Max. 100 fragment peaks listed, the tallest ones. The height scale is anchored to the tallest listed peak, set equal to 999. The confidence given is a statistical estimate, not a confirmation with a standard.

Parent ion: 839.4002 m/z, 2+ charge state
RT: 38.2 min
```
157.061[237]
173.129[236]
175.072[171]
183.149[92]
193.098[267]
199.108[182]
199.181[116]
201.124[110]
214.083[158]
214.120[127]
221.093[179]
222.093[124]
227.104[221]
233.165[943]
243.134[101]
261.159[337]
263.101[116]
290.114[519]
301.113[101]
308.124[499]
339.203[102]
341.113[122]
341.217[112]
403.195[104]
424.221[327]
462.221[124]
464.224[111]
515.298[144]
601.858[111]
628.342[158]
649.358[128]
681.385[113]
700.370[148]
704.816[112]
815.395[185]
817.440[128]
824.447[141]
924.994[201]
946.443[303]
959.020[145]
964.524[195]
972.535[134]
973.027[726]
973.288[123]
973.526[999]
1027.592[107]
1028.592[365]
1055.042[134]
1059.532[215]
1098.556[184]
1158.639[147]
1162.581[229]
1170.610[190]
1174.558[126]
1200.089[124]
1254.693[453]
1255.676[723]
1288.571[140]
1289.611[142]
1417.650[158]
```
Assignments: 233.165 -> a2, 261.159 -> b2, 424.221 -> y3, 700.370 -> y5, 815.395 -> y6, 946.443 -> y7, 1059.532 -> y8, 1174.558 -> y9, 1288.571 -> y10, 1417.650 -> y11
Likeliest peptide: FLENDIMDYINYK
Assignment confidence: 0.99
Close rivals: n/a
Modified residues: none
Formula: C77H112N16O24S
Error: +6.1 ppm
Matched intensity: 21%
Bonds covered: 8 of 12
Measured neutral mass: 1676.786 Da

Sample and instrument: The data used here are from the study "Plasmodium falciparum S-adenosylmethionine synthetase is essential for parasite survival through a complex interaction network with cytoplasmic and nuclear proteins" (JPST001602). Conditions of this sample: organism: Plasmodium falciparum; strain: NF54; extract: streptavidin pull-down of biotinylated proteins; method: nanoLC-MS/MS Orbitrap Exploris 480 DDA positive mode. The protease here was trypsin. Precursors were fragmented using HCD.